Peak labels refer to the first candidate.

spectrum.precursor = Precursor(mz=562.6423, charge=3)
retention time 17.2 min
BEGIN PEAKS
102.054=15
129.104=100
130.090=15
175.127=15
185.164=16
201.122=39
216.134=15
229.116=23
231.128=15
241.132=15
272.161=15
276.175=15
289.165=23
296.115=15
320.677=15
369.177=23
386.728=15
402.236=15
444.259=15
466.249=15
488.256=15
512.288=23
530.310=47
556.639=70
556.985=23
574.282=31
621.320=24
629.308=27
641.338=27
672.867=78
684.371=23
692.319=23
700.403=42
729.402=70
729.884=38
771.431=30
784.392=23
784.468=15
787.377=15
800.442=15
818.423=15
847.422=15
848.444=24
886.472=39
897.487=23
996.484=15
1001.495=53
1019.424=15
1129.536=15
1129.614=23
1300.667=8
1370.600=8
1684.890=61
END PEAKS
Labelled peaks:
m/z 289.165: y2 +NR
m/z 530.310: y4 +QL
m/z 886.472: y7 +DIQ
m/z 1001.495: y8 +D
m/z 1129.614: y9 +K
m/z 672.867: y11++ +SK
m/z 729.402: y12++ +I
m/z 229.116: b2 +EV
m/z 800.442: b7
m/z 641.338: y5-NH3
m/z 102.054: a1
m/z 201.122: a2
m/z 556.639: prec-H2O+++
Proposed sequence: EVISKKDDIQQLNR
Certainty: 99%
Modifications: none
Theoretical neutral mass: 1684.9108 Da
Observed mass: 1684.905 Da

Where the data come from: The sample is from Cyprinus carpio. The proteins underwent trypsin digestion. MS/MS acquired on TripleTOF 5600.